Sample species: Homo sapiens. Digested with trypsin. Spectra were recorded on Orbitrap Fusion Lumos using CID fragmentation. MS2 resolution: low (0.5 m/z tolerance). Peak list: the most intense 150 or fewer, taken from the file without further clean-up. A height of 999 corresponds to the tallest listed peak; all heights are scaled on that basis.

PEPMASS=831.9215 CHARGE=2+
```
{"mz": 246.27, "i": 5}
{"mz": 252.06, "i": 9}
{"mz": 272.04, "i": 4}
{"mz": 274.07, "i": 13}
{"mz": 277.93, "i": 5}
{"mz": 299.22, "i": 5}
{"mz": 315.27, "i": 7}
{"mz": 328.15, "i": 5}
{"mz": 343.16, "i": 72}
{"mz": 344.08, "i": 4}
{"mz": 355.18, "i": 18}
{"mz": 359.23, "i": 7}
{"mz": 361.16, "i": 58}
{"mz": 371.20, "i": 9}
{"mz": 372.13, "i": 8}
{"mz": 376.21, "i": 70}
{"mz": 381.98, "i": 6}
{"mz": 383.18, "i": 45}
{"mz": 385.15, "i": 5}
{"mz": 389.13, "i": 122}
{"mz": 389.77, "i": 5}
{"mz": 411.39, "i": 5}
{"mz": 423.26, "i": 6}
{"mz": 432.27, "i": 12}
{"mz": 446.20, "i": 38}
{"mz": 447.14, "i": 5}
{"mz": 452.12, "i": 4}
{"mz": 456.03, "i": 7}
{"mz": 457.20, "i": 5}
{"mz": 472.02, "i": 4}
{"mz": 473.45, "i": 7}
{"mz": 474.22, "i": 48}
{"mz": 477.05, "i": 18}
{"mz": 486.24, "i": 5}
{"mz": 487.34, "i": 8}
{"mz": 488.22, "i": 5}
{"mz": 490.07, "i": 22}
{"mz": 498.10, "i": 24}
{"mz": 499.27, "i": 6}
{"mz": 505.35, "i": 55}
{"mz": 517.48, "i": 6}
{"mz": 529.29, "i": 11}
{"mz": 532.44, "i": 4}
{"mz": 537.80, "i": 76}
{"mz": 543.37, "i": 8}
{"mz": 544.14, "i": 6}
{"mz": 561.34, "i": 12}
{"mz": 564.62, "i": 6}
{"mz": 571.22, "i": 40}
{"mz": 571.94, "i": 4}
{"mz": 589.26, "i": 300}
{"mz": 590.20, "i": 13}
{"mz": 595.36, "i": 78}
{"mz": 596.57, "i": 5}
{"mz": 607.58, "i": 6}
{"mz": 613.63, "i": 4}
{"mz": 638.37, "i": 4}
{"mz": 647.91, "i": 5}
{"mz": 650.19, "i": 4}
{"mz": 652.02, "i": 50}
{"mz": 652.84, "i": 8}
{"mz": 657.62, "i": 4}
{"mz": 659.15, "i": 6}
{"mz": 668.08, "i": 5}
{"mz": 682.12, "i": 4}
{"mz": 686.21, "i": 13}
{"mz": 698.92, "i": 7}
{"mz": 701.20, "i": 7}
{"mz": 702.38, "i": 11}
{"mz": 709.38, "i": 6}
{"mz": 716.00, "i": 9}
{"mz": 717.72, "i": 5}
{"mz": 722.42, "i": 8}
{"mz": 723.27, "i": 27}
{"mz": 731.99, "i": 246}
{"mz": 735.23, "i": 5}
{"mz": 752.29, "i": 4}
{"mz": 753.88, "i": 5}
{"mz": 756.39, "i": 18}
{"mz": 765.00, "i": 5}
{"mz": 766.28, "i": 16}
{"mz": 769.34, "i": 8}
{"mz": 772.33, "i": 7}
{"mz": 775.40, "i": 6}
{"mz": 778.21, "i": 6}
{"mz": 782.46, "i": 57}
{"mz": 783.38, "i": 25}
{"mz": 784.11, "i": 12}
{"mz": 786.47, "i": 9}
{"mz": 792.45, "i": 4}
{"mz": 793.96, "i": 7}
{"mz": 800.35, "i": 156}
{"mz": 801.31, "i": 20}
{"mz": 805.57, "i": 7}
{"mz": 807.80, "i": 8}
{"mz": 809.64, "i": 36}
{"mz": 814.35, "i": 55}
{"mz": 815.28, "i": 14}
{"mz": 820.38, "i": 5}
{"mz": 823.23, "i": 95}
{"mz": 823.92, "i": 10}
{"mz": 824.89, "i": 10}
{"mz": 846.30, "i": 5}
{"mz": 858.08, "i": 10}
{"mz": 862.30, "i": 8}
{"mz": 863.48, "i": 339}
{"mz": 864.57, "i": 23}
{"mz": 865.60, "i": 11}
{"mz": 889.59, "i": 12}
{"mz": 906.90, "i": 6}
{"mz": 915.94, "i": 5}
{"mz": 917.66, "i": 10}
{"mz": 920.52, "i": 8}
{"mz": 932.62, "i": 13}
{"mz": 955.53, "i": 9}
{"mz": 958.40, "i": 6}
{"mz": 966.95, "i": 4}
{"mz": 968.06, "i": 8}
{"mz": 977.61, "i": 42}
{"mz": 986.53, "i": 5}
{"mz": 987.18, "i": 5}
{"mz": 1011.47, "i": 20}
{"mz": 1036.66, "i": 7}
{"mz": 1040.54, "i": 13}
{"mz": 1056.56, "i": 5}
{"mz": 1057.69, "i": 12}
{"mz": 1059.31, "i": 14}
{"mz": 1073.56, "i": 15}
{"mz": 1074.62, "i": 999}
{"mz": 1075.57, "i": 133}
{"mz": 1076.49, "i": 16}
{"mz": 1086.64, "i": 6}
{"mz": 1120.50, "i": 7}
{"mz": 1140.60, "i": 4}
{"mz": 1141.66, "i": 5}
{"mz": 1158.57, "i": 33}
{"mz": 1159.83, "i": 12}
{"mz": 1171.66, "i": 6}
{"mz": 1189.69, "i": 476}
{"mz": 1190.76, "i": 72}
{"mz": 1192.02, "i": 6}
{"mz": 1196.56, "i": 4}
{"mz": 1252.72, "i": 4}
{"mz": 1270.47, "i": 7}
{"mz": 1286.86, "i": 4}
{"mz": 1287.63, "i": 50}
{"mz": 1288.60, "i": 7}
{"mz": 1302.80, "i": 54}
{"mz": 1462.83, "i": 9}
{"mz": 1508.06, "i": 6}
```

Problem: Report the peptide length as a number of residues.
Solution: Length: 12 residues.

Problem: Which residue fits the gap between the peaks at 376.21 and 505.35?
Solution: The two peaks differ by 129.14; this matches glutamate (E), residue mass 129.04.

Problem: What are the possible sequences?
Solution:
1. VTC[Carbamidomethyl]IDPNPNFEK[TMT6plex] - near certain, 99%

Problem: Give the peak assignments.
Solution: 343.16 b3-H2O, 361.16 b3, 376.21 y1, 446.20 a4, 474.22 b4, 505.35 y2, 537.80 y7²⁺, 571.22 b5-H2O, 589.26 b5, 590.20 b5 13C, 595.36 y8²⁺, 652.02 y9²⁺, 731.99 y10²⁺, 800.35 b7, 801.31 b7 13C, 823.23 prec-H2O²⁺, 863.48 y5, 864.57 y5 13C, 977.61 y6, 1011.47 b9, 1074.62 y7, 1075.57 y7 13C, 1158.57 b10, 1189.69 y8, 1190.76 y8 13C, 1287.63 b11, 1288.60 b11 13C, 1302.80 y9

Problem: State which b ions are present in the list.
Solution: b3, b4, b5, b7, b9, b10 and b11.

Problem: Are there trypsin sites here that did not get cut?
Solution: None.

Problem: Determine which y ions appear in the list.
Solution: y1, y2, y5, y6, y7, y8, y9 and y10.